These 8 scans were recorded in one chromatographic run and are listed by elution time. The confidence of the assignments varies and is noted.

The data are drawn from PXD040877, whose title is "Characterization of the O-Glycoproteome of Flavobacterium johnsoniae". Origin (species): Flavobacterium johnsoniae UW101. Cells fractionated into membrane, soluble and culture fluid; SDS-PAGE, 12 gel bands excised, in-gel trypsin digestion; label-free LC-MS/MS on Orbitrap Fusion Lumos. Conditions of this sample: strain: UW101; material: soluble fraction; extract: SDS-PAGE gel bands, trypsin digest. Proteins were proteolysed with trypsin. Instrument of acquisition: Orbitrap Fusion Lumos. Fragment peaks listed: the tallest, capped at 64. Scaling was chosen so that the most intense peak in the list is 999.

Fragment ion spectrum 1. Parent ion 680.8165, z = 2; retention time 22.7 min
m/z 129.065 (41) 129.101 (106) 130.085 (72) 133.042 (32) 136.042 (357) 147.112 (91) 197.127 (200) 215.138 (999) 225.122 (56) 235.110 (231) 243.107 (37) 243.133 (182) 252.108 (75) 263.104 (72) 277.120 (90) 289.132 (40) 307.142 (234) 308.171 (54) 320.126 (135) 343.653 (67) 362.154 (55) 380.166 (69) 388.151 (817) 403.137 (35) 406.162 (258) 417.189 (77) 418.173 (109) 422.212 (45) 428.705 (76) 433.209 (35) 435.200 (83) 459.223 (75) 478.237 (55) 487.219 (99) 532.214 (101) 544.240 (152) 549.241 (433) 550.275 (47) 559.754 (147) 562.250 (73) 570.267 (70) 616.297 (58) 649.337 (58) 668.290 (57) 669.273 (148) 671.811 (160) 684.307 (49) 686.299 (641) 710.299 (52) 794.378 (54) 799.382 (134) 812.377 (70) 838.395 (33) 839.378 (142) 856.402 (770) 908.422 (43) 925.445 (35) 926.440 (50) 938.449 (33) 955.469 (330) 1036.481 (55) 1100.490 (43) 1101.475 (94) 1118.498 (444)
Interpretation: EIM[+31.9898]VGIHNQC[+57.0215]K - 0.90
Assignments: y1-H2O at 129.101; y1-NH3 at 130.085; Imm-C(cam) at 133.042; y1 at 147.112; a2 at 215.138; b2-H2O at 225.122; int. M[+31.9898]V-CO at 235.110; int. NQ at 243.107; b2 at 243.133; int. HN at 252.108; int. M[+31.9898]V at 263.104; int. IM[+31.9898] at 277.120; y2-H2O at 289.132; y2 at 307.142; int. GIH at 308.171; int. M[+31.9898]VG at 320.126; y5^2 at 343.653; int. HNQ at 380.166; b3-H2O at 388.151; int. NQC[+57.0215] at 403.137; b3 at 406.162; y3-H2O at 417.189; y3-NH3 at 418.173; int. GIHN at 422.212; y7^2 at 428.705; int. IM[+31.9898]VG at 433.209; y3 at 435.200; y8^2 at 478.237; b4-H2O at 487.219; y4-NH3 at 532.214; b5-H2O at 544.240; y4 at 549.241; y9^2 at 559.754; b5 at 562.250; y10^2 at 616.297; y5-NH3 at 669.273; prec-H2O^2 at 671.811; y5 at 686.299; b7-H2O at 794.378; y6 at 799.382; y7-NH3 at 839.378; y7 at 856.402; b8-H2O at 908.422; b8 at 926.440; y8-NH3 at 938.449; y8 at 955.469; b9-H2O at 1036.481; y9-NH3 at 1101.475; y9 at 1118.498

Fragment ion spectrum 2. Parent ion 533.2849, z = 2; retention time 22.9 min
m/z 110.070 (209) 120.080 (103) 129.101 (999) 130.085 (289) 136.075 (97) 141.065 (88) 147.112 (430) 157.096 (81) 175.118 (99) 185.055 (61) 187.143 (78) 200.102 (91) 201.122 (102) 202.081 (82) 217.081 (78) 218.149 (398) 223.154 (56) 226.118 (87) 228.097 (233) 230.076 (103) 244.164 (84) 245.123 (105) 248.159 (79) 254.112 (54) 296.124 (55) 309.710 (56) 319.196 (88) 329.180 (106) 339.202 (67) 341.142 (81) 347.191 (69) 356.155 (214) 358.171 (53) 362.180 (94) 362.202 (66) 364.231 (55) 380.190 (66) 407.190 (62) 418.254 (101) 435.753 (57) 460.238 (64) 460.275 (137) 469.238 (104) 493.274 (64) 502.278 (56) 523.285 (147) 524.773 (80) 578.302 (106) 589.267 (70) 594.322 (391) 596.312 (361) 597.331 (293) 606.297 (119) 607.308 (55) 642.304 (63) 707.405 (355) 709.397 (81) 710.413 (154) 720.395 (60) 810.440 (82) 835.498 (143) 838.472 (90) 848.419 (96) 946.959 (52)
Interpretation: [+26.0157]-SNQIHIEAK - 0.85
Assignments: Imm-H at 110.070; y1-H2O at 129.101; y1-NH3 at 130.085; y1 at 147.112; a2 at 200.102; y2-NH3 at 201.122; y2 at 218.149; b2 at 228.097; y3-H2O at 329.180; y3 at 347.191; b3 at 356.155; int. HIE-H2O at 362.180; int. IHI at 364.231; int. HIE at 380.190; b8^2 at 460.238; y4 at 460.275; b4 at 469.238; int. IHIE at 493.274; prec-NH3^2 at 524.773; a5 at 578.302; b5-NH3 at 589.267; y5 at 597.331; b5 at 606.297; y6 at 710.413; y7 at 838.472; b7 at 848.419

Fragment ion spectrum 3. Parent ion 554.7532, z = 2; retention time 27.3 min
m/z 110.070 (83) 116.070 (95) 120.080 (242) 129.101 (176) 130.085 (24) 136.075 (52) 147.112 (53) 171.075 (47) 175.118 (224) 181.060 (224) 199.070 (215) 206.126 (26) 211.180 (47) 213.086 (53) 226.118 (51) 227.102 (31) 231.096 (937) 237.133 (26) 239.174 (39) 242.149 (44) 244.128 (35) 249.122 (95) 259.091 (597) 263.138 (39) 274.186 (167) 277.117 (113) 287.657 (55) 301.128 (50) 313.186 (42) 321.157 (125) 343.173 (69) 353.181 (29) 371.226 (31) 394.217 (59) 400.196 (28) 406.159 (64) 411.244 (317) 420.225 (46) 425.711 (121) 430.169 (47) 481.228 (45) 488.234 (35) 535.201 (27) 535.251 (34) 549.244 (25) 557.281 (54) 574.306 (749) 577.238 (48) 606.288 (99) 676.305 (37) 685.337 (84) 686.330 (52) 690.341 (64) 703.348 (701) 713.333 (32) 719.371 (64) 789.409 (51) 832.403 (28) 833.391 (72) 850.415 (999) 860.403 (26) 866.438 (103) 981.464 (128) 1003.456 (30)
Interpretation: unassigned

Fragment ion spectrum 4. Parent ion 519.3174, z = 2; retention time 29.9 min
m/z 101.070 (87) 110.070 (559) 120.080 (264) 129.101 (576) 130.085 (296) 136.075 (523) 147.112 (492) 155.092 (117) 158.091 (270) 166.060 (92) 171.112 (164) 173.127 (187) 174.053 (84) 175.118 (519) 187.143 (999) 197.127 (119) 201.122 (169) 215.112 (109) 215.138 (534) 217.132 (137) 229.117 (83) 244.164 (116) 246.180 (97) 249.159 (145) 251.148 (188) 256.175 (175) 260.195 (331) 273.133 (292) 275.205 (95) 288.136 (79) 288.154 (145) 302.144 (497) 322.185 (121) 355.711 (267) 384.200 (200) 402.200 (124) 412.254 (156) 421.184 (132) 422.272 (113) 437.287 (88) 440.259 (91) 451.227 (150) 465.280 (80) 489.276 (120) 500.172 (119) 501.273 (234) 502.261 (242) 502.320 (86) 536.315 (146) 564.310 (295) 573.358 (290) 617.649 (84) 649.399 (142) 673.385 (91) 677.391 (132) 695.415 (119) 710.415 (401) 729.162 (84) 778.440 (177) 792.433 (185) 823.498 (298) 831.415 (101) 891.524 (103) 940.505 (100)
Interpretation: TLLHALEIK - 0.99
Assignments: Imm-H at 110.070; y1-H2O at 129.101; y1-NH3 at 130.085; y1 at 147.112; a2 at 187.143; b2-H2O at 197.127; b2 at 215.138; int. LH at 251.148; y2 at 260.195; int. LHA at 322.185; y6^2 at 355.711; y7^2 at 412.254; a4 at 437.287; int. HALE at 451.227; b4 at 465.280; y4 at 502.320; b5 at 536.315; y5 at 573.358; b6 at 649.399; y6 at 710.415; b7 at 778.440; y7 at 823.498; b8 at 891.524

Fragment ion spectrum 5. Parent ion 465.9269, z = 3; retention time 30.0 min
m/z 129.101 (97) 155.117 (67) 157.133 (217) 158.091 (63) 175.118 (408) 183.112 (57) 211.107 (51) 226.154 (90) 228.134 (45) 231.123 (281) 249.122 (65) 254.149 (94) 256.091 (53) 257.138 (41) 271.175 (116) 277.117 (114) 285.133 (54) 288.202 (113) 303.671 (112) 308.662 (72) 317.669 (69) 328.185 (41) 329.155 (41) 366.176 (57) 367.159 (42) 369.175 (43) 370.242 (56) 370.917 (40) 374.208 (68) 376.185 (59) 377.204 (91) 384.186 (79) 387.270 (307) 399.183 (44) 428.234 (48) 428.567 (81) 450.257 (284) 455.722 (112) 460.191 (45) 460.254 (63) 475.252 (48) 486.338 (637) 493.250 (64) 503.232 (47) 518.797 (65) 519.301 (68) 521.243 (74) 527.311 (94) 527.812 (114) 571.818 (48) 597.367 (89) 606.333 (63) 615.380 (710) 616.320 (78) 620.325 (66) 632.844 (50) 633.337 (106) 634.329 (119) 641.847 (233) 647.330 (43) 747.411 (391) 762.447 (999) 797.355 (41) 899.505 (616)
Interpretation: [+26.0157]-INDKHFEVVIR - 0.70
Assignments: y1-NH3 at 158.091; y1 at 175.118; a2 at 226.154; int. FE-CO at 249.122; b2 at 254.149; int. HF-CO at 257.138; y2-NH3 at 271.175; int. FE at 277.117; int. HF at 285.133; y2 at 288.202; b5-H2O^2 at 308.662; b5^2 at 317.669; int. EVV at 328.185; b3 at 369.175; y3-NH3 at 370.242; int. FEV at 376.185; y3 at 387.270; y7^2 at 450.257; b7^2 at 455.722; prec-NH3^3 at 460.254; int. FEVV at 475.252; y4 at 486.338; y9^2 at 571.818; y5-H2O at 597.367; a5 at 606.333; y5 at 615.380; b5-H2O at 616.320; y10-NH3^2 at 620.325; b5 at 634.329; y6 at 762.447; y7 at 899.505

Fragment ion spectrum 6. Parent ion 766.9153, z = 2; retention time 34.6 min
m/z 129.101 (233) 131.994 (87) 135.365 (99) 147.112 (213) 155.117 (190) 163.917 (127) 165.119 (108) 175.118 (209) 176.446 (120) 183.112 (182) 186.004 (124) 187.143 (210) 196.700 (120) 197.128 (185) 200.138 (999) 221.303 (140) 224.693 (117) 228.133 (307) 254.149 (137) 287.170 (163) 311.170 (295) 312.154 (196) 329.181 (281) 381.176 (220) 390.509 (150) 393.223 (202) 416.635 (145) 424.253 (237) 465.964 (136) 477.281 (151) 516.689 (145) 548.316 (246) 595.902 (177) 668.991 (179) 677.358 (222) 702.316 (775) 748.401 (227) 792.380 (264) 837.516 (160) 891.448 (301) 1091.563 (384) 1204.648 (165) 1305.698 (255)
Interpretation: NITLSIVDEAW[+15.9949]KK - 0.70
Assignments: y1-H2O at 129.101; y1 at 147.112; a2 at 200.138; b2 at 228.133; b3-H2O at 311.170; b3-NH3 at 312.154; b3 at 329.181; b4-H2O at 424.253; y3 at 477.281; y4 at 548.316; y5 at 677.358; y6 at 792.380; y7 at 891.448; y9 at 1091.563; y10 at 1204.648; y11 at 1305.698

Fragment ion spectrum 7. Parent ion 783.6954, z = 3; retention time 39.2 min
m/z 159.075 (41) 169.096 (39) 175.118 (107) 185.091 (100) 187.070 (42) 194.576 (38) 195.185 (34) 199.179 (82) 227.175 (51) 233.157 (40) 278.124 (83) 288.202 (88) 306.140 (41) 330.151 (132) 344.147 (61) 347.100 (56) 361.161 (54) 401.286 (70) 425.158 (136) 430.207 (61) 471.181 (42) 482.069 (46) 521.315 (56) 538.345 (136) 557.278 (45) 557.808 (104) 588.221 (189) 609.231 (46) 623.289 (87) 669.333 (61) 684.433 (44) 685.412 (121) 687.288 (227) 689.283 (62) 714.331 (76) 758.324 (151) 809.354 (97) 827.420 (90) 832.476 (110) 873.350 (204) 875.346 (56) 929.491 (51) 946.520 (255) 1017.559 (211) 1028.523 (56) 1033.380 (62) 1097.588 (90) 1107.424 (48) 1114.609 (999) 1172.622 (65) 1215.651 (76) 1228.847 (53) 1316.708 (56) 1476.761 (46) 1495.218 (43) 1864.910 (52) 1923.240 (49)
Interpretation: [+26.0157]-HNM[+15.9949]YVADC[+57.0215]TTPANFFHLLR - 0.90
Assignments: int. AD-CO at 159.075; int. PA at 169.096; y1 at 175.118; int. AD at 187.070; int. LL-CO at 199.179; int. LL at 227.175; b2 at 278.124; y2 at 288.202; b5^2 at 344.147; int. ADC[+57.0215] at 347.100; b3-CH4SO at 361.161; y3 at 401.286; b3 at 425.158; int. PANF at 430.207; y4-NH3 at 521.315; y4 at 538.345; y9^2 at 557.808; b4 at 588.221; b10-H2O^2 at 609.231; b5-CH4SO at 623.289; y5 at 685.412; b5 at 687.288; int. PANFFH at 714.331; b6 at 758.324; b7-CH4SO at 809.354; y6 at 832.476; b7 at 873.350; y7-NH3 at 929.491; y7 at 946.520; y8 at 1017.559; b8 at 1033.380; y9-NH3 at 1097.588; y9 at 1114.609; y10 at 1215.651; y11 at 1316.708

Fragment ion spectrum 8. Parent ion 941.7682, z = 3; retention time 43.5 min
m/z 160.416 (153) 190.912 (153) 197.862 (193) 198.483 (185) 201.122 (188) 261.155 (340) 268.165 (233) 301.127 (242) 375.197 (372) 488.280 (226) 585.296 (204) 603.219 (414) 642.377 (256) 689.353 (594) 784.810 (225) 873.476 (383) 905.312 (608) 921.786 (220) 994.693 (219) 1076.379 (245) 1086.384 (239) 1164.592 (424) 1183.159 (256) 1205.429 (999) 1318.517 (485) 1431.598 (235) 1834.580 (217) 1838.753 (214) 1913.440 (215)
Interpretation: YHPN[+0.9840]GDDEFEILVEYQAISNLNNK - 0.80
Assignments: int. IS at 201.122; y2 at 261.155; b2 at 301.127; y3 at 375.197; y4 at 488.280; y5-NH3 at 585.296; b10^2 at 603.219; y6 at 689.353; y8 at 873.476; b9 at 1076.379; y10 at 1164.592; b10 at 1205.429; b11 at 1318.517; b12 at 1431.598